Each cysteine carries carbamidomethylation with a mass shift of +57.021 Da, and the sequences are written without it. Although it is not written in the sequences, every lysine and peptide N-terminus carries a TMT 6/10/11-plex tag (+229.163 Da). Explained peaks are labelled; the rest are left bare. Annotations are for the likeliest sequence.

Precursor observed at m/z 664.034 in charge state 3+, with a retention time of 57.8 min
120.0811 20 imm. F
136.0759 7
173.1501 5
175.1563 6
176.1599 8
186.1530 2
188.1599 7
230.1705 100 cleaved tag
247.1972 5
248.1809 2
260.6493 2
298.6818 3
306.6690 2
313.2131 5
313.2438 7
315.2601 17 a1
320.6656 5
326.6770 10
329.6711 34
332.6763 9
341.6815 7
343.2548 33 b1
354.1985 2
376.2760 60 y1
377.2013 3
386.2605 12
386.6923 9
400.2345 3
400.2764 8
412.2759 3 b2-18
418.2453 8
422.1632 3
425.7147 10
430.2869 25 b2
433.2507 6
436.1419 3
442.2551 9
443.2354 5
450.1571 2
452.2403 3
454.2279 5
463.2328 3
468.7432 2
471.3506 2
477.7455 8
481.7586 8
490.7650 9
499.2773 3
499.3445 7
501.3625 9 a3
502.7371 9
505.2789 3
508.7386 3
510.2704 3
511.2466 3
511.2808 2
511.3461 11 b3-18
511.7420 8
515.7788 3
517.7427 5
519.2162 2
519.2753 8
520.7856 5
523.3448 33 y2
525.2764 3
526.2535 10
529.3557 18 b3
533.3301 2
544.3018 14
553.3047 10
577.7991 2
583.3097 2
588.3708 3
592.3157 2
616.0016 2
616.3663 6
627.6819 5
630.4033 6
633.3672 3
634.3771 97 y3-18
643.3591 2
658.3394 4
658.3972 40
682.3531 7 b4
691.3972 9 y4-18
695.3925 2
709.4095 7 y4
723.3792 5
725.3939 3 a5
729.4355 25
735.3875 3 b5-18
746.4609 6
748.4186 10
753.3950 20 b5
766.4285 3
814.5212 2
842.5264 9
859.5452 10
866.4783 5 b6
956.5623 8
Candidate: LSVEALNSLTGEFK, carrying an aluminium ion in place of three protons (+23.958 Da) at an undetermined site
Certainty: fairly confident, 90%
Protein: Creatine kinase M-type (Ckm, P07310)
Protein positions: 157-170
Neutral mass: 1989.080 Da

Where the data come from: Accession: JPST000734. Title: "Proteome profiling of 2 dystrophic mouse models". Biological source: Mus musculus. The sample: strain: C57BL/6 background; material: tibialis anterior muscle; health: mixed: healthy and Duchenne muscular dystrophy models; time: 80 weeks of age; multiplexed genotypes: wild type, mdx, mdx52 (3 mice each); fraction: IEF fraction 59. enzyme=trypsin. Run on Q Exactive, fragmented with HCD.